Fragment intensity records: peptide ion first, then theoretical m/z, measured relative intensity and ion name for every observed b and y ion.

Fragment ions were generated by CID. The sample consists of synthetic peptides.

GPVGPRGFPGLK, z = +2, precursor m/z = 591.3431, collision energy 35
254.150 ... 3 <b3+>
260.197 ... 7 <y2+>
282.666 ... 1 <b6++>
311.171 ... 2 <b4+>
311.177 ... 2 <b7++>
317.218 ... 3 <y3+>
384.711 ... 1 <b8++>
387.735 ... 1 <y7++>
408.224 ... 1 <b5+>
414.271 ... 47 <y4+>
433.238 ... 3 <b9++>
436.261 ... 2 <y8++>
461.748 ... 7 <b10++>
464.772 ... 28 <y9++>
514.306 ... 7 <y10++>
518.290 ... 21 <b11++>
561.340 ... 4 <y5+>
562.832 ... 9 <y11++>
564.325 ... 6 <b6+>
618.361 ... 4 <y6+>
621.347 ... 3 <b7+>
768.415 ... 73 <b8+>
774.462 ... 1 <y7+>
865.468 ... 4 <b9+>
871.515 ... 11 <y8+>
922.489 ... 42 <b10+>
928.536 ... 26 <y9+>
1027.605 ... 8 <y10+>
1035.573 ... 100 <b11+>

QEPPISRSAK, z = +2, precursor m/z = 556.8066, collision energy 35
218.150 ... 1 <y2+>
258.108 ... 2 <b2+>
305.182 ... 1 <y3+>
331.203 ... 1 <y6++>
355.161 ... 1 <b3+>
379.730 ... 1 <y7++>
404.719 ... 1 <b7++>
428.256 ... 19 <y8++>
448.235 ... 1 <b8++>
452.214 ... 1 <b4+>
483.754 ... 3 <b9++>
492.777 ... 2 <y9++>
548.315 ... 100 <y5+>
565.298 ... 1 <b5+>
652.330 ... 1 <b6+>
758.452 ... 1 <y7+>
808.431 ... 1 <b7+>
855.505 ... 7 <y8+>
895.463 ... 1 <b8+>
966.500 ... 1 <b9+>
984.547 ... 1 <y9+>

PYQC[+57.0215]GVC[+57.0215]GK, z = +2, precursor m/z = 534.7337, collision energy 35
204.134 ... 10 <y2+>
261.123 ... 42 <b2+>
340.646 ... 19 <y6++>
364.165 ... 30 <y3+>
389.182 ... 40 <b3+>
404.676 ... 6 <y7++>
463.233 ... 8 <y4+>
486.207 ... 13 <y8++>
520.255 ... 34 <y5+>
549.213 ... 11 <b4+>
606.234 ... 3 <b5+>
680.285 ... 77 <y6+>
705.302 ... 18 <b6+>
808.344 ... 100 <y7+>
865.333 ... 9 <b7+>
922.355 ... 4 <b8+>
971.407 ... 25 <y8+>